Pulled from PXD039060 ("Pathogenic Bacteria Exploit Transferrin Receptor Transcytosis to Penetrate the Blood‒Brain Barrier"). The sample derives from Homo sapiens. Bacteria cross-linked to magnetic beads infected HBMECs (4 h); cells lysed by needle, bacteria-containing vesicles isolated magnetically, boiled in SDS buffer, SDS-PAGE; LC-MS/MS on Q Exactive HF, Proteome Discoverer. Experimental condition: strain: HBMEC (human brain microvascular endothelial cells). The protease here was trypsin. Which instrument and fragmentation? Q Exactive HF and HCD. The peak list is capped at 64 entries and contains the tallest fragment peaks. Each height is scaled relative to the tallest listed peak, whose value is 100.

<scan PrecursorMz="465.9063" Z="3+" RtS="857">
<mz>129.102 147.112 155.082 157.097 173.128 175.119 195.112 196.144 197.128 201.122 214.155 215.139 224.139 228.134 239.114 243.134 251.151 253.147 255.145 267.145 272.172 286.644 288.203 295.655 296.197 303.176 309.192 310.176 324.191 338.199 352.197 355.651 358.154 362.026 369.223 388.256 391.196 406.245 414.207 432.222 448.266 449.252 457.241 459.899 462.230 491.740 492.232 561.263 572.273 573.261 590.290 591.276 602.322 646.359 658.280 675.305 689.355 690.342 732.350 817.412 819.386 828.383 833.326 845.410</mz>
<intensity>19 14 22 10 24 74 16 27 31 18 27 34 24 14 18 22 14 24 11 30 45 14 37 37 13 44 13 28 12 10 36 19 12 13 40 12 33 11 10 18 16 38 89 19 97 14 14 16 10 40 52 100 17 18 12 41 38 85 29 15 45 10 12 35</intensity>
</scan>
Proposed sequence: QALTHGLNEEQR
Posterior probability: 99%
Modified residues: none | Theoretical neutral mass: 1394.6902 Da | Matched intensity: 25% | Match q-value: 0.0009 | Species: Homo sapiens | Measured neutral mass: 1394.697 Da
Matched peaks: 175.119 (y1) | 267.145 (b5-H2O^2) | 295.655 (b6-H2O^2) | 303.176 (y2) | 352.197 (b7-H2O^2) | 414.207 (y3-H2O) | 432.222 (y3) | 459.899 (prec-H2O^3) | 491.740 (y8^2) | 561.263 (y4) | 590.290 (y10-NH3^2) | 658.280 (y5-NH3) | 675.305 (y5) | 828.383 (y7-NH3) | 845.410 (y7)